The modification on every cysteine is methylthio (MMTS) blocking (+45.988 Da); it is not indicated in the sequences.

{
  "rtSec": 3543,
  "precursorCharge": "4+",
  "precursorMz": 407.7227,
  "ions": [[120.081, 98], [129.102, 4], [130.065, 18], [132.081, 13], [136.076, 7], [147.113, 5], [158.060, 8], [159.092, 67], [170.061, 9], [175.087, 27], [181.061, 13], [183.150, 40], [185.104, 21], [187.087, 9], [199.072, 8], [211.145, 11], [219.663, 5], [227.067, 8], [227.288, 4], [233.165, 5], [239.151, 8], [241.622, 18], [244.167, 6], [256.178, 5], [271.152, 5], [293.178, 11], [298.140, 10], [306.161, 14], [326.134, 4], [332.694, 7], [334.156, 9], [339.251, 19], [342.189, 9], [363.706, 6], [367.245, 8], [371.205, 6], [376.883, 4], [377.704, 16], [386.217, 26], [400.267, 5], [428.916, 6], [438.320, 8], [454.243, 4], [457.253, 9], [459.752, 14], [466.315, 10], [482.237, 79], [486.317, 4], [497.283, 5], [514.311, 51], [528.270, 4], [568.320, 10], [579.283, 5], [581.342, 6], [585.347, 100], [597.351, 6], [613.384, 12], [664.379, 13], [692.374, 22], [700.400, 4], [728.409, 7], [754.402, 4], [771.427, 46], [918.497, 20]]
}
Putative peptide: EDVRPIFWANRPK (very strong, 99%)
Modified residues: none
Chemical formula: C75H114N22O19
Calculated monoisotopic mass: 1626.8631 Da
Mass error: -0.8 ppm
Matched intensity: 73%
Bond coverage: 9 of 12
Peak identities:
585.347 y5
120.081 immonium F
482.237 b4-H2O
159.092 immonium W
514.311 y4
771.427 y6
183.150 int PI-CO
386.217 y6²⁺
692.374 b6-H2O
918.497 y7
241.622 b4-H2O²⁺
377.704 y6-NH3²⁺
306.161 int FW-CO
459.752 y7²⁺
293.178 y5²⁺
211.145 int PI
568.320 y5-NH3
466.315 int VRPI
342.189 int ANR
334.156 int FW
227.067 b2-H2O
367.245 int RPI
244.167 y2
428.916 y10³⁺
371.205 int DVR
497.283 y4-NH3
147.113 y1
400.267 y3
256.178 int VR
271.152 int NR
326.134 b3-H2O
129.102 y1-H2O
528.270 int WANR
754.402 y6-NH3
376.883 y9³⁺

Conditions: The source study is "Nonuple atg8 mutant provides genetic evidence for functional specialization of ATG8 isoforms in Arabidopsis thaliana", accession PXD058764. Sample source (organism): Arabidopsis thaliana. The sample: strain: Col-0; material: seedlings, 7-day-old; extract: streptavidin pull-down of biotinylated proteins, on-bead trypsin digest. Proteolysis was carried out with trypsin. Spectra were recorded on Orbitrap Exploris 480 using HCD fragmentation.